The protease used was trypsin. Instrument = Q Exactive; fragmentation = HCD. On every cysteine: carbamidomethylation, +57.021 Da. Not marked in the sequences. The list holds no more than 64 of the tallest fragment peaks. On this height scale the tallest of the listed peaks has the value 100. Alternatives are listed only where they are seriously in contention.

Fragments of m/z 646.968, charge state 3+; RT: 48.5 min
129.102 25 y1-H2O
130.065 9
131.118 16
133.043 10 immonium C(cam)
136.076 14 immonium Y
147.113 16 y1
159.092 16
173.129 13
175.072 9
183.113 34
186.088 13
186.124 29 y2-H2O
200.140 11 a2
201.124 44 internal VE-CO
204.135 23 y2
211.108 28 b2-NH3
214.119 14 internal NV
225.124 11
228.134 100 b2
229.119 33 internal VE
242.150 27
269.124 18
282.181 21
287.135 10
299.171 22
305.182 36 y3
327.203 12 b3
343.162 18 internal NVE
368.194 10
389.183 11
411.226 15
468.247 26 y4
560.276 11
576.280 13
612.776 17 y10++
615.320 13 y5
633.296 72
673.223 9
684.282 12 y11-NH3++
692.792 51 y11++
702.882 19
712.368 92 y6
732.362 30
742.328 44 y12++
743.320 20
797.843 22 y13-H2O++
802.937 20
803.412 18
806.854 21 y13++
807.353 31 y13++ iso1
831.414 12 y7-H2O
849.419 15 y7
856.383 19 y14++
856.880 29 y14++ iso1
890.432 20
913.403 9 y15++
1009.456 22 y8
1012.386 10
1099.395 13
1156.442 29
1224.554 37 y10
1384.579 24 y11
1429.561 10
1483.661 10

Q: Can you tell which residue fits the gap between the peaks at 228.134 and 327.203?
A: The observed gap, 99.069, agrees with the residue mass of valine (V), 99.068.

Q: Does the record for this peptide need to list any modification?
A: The answer is no.

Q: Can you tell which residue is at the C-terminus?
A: The residue is lysine (K).

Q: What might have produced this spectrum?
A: INVEVCSQCHPFYTGK (99%)